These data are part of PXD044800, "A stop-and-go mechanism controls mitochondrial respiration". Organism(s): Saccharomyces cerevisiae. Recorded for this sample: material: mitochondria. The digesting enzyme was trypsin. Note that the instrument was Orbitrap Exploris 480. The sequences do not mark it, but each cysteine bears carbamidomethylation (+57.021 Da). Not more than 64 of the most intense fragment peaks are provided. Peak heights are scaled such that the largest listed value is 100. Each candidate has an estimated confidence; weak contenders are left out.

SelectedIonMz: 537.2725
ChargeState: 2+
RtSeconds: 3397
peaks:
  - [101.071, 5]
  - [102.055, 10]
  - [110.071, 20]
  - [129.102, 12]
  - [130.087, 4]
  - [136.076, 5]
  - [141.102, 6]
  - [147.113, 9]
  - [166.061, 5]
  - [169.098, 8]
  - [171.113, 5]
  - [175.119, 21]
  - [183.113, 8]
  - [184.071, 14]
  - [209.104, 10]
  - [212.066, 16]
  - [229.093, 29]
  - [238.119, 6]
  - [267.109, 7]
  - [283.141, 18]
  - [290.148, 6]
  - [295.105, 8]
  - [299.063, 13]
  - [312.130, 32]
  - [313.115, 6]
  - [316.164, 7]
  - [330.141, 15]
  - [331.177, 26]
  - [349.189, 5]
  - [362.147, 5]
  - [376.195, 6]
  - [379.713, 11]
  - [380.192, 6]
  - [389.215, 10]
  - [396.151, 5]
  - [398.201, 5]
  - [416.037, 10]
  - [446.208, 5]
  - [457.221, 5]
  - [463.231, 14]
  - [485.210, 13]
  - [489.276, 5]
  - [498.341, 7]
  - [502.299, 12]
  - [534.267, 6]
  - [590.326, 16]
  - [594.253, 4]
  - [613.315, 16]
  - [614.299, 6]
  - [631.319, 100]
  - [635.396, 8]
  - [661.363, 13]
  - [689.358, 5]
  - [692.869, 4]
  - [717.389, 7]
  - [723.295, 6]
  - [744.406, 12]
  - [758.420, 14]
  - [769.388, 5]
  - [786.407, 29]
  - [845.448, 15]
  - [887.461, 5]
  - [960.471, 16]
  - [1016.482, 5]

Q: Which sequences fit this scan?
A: NNTIPANW[Oxidation]K
Conf.: 0.90

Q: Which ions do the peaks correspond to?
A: 129.102 [y1-H2O], 130.087 [y1-NH3], 147.113 [y1], 212.066 [b2-NH3], 229.093 [b2], 283.141 [internal-PAN], 312.130 [b3-H2O], 313.115 [b3-NH3], 316.164 [y5²⁺], 330.141 [b3], 331.177 [y2-H2O], 349.189 [y2], 446.208 [y3-NH3], 463.231 [y3], 534.267 [y4], 614.299 [y5-NH3], 631.319 [y5], 744.406 [y6], 845.448 [y7]